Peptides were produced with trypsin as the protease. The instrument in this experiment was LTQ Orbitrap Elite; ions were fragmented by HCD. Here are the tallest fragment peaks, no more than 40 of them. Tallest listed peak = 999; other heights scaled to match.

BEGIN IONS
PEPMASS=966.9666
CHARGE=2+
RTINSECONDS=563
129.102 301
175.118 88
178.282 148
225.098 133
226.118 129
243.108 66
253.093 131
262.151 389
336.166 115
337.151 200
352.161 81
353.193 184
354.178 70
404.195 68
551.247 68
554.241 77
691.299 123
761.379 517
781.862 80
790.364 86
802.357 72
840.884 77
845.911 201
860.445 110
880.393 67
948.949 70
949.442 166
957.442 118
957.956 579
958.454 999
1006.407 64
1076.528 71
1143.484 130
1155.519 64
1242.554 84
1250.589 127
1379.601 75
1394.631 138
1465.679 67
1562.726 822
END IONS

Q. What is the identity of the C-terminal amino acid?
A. That is arginine (R).

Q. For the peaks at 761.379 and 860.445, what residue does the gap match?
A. The gap comes to 99.066. The residue that fits is valine (V), residue mass 99.068.

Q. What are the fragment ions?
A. 175.118 -> y1, 262.151 -> y2, 551.247 -> y5, 761.379 -> y7, 860.445 -> y8, 1076.528 -> y10, 1250.589 -> y12, 1394.631 -> y14, 1465.679 -> y15, 1562.726 -> y16, 781.862 -> y16++, 845.911 -> y17++, 243.108 -> b2, 225.098 -> b2-H2O, 353.193 -> b3-H2O, 354.178 -> b3-NH3, 1155.519 -> b12-NH3, 957.956 -> parent-H2O++, 958.454 -> parent-NH3++, 226.118 -> int. PAG

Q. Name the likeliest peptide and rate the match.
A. QNKPAGSSSSEVPLSSDSR
Est. probability: 99%

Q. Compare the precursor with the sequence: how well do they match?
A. The deviation from the calculated m/z of 966.9665 is +0.1 ppm.

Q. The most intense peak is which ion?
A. At m/z 958.454: parent-NH3++, corresponding to the whole peptide after loss of ammonia.

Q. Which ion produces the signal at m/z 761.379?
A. Ion y7 is the peak at m/z 761.379: the last 7 residues (PLSSDSR), charge 1+.

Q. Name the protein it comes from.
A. Coiled-coil domain-containing protein 13 (Ccdc13, D3YV10), residues 287 to 305.